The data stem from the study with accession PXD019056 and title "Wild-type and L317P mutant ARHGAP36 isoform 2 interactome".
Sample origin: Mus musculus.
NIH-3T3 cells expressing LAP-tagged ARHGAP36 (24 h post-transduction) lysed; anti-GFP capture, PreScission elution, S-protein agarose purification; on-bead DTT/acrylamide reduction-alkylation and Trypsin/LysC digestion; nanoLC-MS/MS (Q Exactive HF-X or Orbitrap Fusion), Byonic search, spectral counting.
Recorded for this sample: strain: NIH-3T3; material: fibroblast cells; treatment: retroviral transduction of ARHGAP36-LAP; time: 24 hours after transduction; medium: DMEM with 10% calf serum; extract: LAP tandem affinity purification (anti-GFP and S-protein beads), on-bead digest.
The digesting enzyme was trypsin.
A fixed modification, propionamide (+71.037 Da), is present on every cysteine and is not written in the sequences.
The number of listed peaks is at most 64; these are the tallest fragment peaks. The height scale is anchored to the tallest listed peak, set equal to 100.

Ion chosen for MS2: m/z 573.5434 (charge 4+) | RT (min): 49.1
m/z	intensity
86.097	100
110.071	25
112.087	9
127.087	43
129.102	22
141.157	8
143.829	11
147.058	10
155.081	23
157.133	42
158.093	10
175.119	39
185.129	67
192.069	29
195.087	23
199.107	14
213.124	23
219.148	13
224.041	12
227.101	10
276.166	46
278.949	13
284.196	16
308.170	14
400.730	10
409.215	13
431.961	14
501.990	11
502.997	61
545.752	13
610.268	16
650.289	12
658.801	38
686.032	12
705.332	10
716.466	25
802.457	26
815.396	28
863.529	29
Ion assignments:
immonium L/I	86.10
immonium H	110.07
immonium R-NH3	112.09
a(2)	127.09
b(2)	155.08
y(1)-NH3	158.09
y(1)	175.12
internal GH	195.09
internal PT	199.11
internal PE	227.10
y(2)	276.17
internal LGH	308.17
internal TLGH	409.22
y(8)^2+	545.75
y(9)^2+	610.27
y(10)-NH3^2+	650.29
y(10)^2+	658.80
y(5)	705.33
y(13)^2+	815.40
Best match: GPTLGHVSLLPENDRWNETR, 90%
Modified residues: none; Formula: C99H155N31O32; Theoretical neutral mass: 2290.1454 Da; Mass error: -0.4 ppm; Intensity explained: 52%; Cleavages seen: 8 of 19; Protein match: ATP-dependent zinc metalloprotease YME1L1 (Yme1l1, O88967)